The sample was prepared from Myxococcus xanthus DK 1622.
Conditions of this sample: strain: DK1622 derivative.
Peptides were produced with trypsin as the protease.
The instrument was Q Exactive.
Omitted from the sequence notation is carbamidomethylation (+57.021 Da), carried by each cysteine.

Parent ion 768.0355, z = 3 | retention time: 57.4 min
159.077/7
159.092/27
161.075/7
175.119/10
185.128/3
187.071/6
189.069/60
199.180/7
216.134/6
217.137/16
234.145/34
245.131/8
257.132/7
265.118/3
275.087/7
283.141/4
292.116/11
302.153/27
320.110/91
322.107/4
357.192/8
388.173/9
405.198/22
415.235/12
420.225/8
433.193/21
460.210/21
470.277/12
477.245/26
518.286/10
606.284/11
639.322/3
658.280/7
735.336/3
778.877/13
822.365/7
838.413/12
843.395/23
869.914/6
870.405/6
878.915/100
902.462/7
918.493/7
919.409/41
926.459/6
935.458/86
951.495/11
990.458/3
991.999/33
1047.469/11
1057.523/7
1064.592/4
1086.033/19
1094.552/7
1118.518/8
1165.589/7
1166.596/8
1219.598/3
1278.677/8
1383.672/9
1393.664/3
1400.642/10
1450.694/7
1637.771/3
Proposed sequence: MGMLLAERPGQAGAPSEEGWSK, probability 99%
Modifications: none | Calculated monoisotopic mass: 2301.0882 Da | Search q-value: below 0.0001 | From protein: WGR domain protein (MXAN_5849, Q1D037) | Position in protein: 223-244
Marked peaks:
| m/z | ion |
|---|---|
| 234.145 | y2 |
| 420.225 | y3 |
| 477.245 | y4 |
| 606.284 | y5 |
| 735.336 | y6 |
| 822.365 | y7 |
| 919.409 | y8 |
| 460.210 | y8++ |
| 990.458 | y9 |
| 1047.469 | y10 |
| 1118.518 | y11 |
| 1400.642 | y14 |
| 778.877 | y15++ |
| 843.395 | y16++ |
| 878.915 | y17++ |
| 935.458 | y18++ |
| 991.999 | y19++ |
| 1057.523 | y20++ |
| 1086.033 | y21++ |
| 189.069 | b2 |
| 320.110 | b3 |
| 433.193 | b4 |
| 902.462 | b8 |
| 1383.672 | b14 |
| 216.134 | y2-H2O |
| 869.914 | y17-H2O++ |
| 870.405 | y17-NH3++ |
| 926.459 | y18-H2O++ |
| 1166.596 | b11-H2O |
| 161.075 | a2 |
| 292.116 | a3 |
| 405.198 | a4 |
| 159.077 | int(EG-CO) |
| 185.128 | int(LA) |
| 187.071 | int(EG) |
| 217.137 | int(ML-CO) |
| 245.131 | int(ML) |
| 283.141 | int(PGQ) |
| 302.153 | int(GML) |
| 415.235 | int(GMLL) |
| 159.092 | immonium W |